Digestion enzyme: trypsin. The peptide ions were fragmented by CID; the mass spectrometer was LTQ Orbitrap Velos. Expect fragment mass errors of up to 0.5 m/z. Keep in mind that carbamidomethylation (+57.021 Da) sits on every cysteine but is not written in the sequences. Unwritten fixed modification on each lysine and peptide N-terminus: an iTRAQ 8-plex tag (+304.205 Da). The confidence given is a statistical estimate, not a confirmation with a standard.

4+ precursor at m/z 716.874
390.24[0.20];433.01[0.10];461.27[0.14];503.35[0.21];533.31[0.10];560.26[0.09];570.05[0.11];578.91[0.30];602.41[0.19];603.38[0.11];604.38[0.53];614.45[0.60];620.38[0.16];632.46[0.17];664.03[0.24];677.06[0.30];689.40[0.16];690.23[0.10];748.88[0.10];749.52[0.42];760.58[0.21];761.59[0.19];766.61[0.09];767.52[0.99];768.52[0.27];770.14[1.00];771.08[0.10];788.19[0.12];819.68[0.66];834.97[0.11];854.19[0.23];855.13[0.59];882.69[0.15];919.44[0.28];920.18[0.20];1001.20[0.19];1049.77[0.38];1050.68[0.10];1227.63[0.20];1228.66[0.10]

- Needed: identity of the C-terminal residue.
  Arginine [R].

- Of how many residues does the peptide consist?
  It contains 20 residues.

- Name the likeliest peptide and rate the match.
  1. DLSFPYEAVEGCKQESALGR (prob. 99%)

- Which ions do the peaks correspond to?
  y11(2+) (770.14) | b4 (767.52) | y12(2+) (819.68) | b8(2+) or y6-H2O (614.45) | y13(2+) (855.13) | b4-H2O or y17(3+) (749.52) | y16(2+) (1049.77) | y9(2+) (677.06) | y14(2+) (919.44) | b4+i (768.52) | y5 (503.35) | y7 (760.58) | b8 (1227.63) | b3-H2O (602.41) | y15(2+) (1001.20) | y6 (632.46) | b3 (620.38) | b2 (533.31) | b8+i (1228.66) | b5(2+) (433.01)

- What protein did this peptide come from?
  A-kinase anchor protein 1, mitochondrial (Akap1, O88884, Rattus norvegicus), residues 149 to 168.

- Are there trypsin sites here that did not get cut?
  1 (after K13).

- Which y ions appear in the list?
  y5, y6, y7, y9, y11, y12, y13, y14, y15 and y16.

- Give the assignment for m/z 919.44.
  m/z 919.44 = y14(2+); the last 14 residues (EAVEGCKQESALGR), charge 2+.